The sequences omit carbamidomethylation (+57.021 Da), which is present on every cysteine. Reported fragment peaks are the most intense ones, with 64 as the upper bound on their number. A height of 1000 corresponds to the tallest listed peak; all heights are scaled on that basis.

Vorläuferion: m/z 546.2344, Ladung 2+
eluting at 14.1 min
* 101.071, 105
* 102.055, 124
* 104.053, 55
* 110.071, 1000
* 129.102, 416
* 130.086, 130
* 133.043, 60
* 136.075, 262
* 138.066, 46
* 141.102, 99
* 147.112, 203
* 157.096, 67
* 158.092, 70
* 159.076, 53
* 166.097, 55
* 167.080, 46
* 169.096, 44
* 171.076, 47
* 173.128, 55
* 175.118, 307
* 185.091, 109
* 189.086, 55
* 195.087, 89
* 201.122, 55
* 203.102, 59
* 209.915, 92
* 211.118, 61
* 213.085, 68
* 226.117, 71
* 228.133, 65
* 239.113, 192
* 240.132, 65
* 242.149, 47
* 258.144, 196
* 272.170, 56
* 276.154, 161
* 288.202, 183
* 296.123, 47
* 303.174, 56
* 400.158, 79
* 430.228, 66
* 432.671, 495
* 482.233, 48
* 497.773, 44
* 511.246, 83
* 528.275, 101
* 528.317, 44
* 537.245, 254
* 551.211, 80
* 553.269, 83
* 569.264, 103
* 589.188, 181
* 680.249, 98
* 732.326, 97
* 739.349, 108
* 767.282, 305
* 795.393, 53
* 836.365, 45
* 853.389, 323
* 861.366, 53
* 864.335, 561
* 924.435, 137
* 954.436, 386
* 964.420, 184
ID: GGLPSECDEK [confident]
Chemical formula: C43H70N12O19S | Monoisotopic mass: 1090.4601 Da | Mass error: -5.3 ppm | Share of listed intensity explained: 34% | Backbone bonds with an ion: 6 of 9 | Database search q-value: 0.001 | Source protein: RNA-binding motif protein, X chromosome-like (LOC116299044, A0A6P8I4P2) | Observed mass: 1090.454 Da | Order not shown by the fragments: G1-L3, C7-D8
Annotation:
- imm(E), 102.055
- y1-H2O, 129.102
- y1-NH3, 130.086
- imm(C(cam)), 133.043
- y1, 147.112
- b3, 228.133
- y2-H2O, 258.144
- y2, 276.154
- y7^2+, 432.671
- y4, 551.211
- int(PSECD), 589.188
- y5, 680.249
- y6, 767.282
- y7, 864.335

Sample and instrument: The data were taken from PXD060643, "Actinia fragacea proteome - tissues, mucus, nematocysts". Material from Actinia fragacea was analysed. Recorded for this sample: extract: SDT buffer protein extract, trypsin digest. Proteins were subjected to digestion with trypsin. Fragmentation was carried out by HCD, with Q Exactive HF as the instrument.